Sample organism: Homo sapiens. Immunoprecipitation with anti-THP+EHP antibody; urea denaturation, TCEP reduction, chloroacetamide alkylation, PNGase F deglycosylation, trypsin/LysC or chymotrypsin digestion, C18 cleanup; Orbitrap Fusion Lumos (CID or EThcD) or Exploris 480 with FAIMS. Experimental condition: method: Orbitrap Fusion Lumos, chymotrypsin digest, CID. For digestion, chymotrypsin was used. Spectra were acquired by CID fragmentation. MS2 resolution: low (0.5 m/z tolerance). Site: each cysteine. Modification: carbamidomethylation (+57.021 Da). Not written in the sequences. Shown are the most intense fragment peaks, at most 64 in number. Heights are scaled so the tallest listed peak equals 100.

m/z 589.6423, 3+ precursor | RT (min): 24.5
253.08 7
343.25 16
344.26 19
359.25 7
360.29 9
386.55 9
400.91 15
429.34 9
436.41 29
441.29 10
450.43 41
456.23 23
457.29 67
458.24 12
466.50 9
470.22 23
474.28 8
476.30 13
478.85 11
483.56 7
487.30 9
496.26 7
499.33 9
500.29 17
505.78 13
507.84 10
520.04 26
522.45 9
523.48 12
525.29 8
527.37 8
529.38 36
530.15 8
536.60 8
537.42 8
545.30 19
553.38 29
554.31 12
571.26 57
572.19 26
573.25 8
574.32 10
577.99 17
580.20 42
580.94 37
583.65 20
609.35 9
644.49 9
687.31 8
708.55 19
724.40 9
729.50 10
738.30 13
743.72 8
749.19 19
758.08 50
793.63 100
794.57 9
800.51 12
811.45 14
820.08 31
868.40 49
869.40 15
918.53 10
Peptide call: KGCKVVGAVGSDEKVAY
Match probability: 99%
Runners-up: none found
Chemical formula: C76H127N21O25S | Precursor error: +1.0 ppm | Intensity explained: 52% | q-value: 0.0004 | From protein: Prostaglandin reductase 1 (PTGR1, Q14914) | Position in protein: 165-181
Ions assigned: y2 (253.08); y5 (609.35); y6 (724.40); y7 (811.45); y8 (868.40); y10^2+ (520.04); y16^2+ (820.08); b4 (474.28); b7 (729.50); b8 (800.51); b8^2+ (400.91); b9^2+ (450.43); b10^2+ (478.85); b11^2+ (522.45); b12^2+ (580.20); b13^2+ (644.49); b14^2+ (708.55); b15^2+ (758.08); b16^2+ (793.63); b16^3+ (529.38); b4-H2O (456.23); b4-NH3 (457.29); b4-NH3 isotope (458.24); y8 isotope (869.40)